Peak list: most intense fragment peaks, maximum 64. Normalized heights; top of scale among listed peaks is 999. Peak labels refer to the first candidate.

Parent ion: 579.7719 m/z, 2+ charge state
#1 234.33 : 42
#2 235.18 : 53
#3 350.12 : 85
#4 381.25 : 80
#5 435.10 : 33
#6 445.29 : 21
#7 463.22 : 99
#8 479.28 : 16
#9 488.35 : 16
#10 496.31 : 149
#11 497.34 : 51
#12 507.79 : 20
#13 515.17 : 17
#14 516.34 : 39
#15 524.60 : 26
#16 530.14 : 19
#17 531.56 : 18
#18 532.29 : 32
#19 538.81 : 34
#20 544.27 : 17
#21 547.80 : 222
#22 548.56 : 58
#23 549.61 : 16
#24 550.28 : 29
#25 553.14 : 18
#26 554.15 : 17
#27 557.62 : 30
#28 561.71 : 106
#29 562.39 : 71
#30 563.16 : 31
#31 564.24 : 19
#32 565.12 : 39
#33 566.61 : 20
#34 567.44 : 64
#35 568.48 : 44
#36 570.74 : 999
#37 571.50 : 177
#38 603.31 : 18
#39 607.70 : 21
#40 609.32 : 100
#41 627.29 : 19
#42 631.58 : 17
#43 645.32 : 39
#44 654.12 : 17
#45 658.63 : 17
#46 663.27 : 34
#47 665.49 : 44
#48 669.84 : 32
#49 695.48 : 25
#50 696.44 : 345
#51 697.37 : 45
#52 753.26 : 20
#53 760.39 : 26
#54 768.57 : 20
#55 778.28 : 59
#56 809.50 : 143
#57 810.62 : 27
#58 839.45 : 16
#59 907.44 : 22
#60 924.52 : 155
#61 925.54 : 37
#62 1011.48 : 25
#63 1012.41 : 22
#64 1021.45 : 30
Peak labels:
* 234.33 = y2 +SK
* 381.25 = y3 +F
* 496.31 = y4 +D
* 609.32 = y5 +I
* 696.44 = y6 +S
* 809.50 = y7 +L
* 924.52 = y8 +D
* 1011.48 = y9 +S
* 235.18 = b2 +M[Oxidation]S
* 350.12 = b3 +D
* 463.22 = b4 +L
* 550.28 = b5 +S
* 663.27 = b6 +I
* 778.28 = b7 +D
* 445.29 = b4-18
* 532.29 = b5-18
* 645.32 = b6-18
* 760.39 = b7-18
* 570.74 = precursor-18^2
* 497.34 = y4+i
* 697.37 = y6+i
* 810.62 = y7+i
Candidate: M[Oxidation]SDLSIDFSK
Reliability: secure, 99%
Competing matches: none close
PTMs: oxidation on M1 | Precursor error: +1.6 ppm | Bonds covered: 8 of 9 | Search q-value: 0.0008 | Measured neutral mass: 1157.529 Da | Stretches of unproven order: S9-K10

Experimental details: The specimen is from Magallana gigas. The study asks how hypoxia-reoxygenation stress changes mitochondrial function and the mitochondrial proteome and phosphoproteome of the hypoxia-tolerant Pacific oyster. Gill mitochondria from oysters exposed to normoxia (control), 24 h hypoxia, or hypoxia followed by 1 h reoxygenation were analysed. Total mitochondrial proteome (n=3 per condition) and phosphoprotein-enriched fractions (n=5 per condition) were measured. The sample: material: gill mitochondria. The proteins had been digested by trypsin. Acquired with CID fragmentation. Fragment m/z values are accurate only to about 0.5.